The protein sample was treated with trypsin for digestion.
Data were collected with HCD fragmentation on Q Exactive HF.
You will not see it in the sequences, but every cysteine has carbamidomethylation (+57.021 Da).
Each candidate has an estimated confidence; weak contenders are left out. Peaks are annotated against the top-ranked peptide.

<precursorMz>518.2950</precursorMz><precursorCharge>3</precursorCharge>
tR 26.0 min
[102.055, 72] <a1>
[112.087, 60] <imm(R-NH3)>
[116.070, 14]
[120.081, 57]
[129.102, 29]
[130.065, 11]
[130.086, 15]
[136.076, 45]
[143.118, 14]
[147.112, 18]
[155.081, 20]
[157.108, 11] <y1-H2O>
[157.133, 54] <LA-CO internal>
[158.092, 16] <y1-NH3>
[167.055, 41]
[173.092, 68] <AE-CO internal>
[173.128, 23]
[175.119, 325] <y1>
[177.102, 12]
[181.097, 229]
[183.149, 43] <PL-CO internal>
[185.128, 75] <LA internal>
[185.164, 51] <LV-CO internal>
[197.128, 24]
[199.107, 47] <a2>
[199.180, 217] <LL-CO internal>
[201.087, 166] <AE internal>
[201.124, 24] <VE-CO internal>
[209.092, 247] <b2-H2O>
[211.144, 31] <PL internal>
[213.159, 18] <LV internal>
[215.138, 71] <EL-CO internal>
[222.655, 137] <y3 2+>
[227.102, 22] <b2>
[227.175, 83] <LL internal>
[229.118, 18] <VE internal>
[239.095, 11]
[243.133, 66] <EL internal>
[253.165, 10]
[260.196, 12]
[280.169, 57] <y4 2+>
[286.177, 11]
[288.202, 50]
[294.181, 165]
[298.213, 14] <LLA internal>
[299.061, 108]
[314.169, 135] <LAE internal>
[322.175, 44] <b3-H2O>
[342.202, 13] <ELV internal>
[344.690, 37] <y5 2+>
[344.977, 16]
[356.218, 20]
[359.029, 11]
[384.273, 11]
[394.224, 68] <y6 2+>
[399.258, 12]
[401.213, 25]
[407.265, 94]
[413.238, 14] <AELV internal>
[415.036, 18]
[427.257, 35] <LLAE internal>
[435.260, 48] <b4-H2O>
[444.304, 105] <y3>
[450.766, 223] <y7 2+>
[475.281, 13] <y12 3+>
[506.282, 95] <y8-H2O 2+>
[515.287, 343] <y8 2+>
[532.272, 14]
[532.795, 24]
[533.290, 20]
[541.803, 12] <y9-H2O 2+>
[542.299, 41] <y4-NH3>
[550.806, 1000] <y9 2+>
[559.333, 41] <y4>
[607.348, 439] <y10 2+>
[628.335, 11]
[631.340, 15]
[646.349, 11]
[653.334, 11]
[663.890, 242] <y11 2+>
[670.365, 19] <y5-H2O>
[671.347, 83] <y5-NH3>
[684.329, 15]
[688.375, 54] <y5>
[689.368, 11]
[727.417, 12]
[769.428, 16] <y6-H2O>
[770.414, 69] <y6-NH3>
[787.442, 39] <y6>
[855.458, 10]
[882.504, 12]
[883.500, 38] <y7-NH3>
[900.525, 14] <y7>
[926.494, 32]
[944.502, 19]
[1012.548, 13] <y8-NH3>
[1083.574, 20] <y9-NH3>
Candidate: EPLLAELVEDIRR (prob. 99%)
Modified residues: none; Molecular formula: C68H117N19O22; Calculated monoisotopic mass: 1551.8621 Da; Mass error: +0.7 ppm; Bond coverage: 11 of 12; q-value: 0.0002; Observed mass: 1551.863 Da; Stretches of unproven order: I11-R12